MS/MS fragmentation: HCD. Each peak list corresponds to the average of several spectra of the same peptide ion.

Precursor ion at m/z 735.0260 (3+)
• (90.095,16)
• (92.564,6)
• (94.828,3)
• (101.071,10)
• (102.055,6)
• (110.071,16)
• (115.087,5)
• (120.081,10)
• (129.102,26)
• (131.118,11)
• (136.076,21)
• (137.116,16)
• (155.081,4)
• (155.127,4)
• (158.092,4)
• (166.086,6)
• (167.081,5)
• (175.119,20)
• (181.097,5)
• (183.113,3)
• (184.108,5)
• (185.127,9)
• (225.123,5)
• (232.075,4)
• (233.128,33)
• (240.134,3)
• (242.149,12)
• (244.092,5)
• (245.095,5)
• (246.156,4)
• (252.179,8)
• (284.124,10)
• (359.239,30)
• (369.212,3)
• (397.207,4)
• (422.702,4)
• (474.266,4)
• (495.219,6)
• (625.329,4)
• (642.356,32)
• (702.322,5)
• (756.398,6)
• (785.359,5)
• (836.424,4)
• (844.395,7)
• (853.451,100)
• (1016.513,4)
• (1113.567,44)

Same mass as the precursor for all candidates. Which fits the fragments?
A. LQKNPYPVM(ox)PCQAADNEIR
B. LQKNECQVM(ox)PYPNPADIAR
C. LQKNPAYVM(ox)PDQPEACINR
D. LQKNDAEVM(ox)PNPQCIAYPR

Answer: B (LQKNECQVM(ox)PYPNPADIAR). Matched b and y ions per candidate: 2 for A, 12 for B, 2 for C and 2 for D.

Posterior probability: 99%
What each peak is: 853.451 [y8], 1113.567 [y10], 642.356 [y6], 359.239 [y3], 136.076 [Imm-Y], 175.119 [y1], 242.149 [b2], 284.124 [internal PAD], 101.071 [Imm-Q], 185.127 [internal IA], 844.395 [b7], 102.055 [Imm-E], 756.398 [y7], 495.219 [internal PNPAD], 245.095 [internal M(ox)P], 244.092 [internal NE], 225.123 [b2-NH3], 625.329 [y6-NH3], 836.424 [y8-NH3], 474.266 [y4], 232.075 [internal CQ], 1016.513 [y9], 246.156 [y2], 422.702 [b7^2], 158.092 [y1-NH3], 397.207 [internal PADI]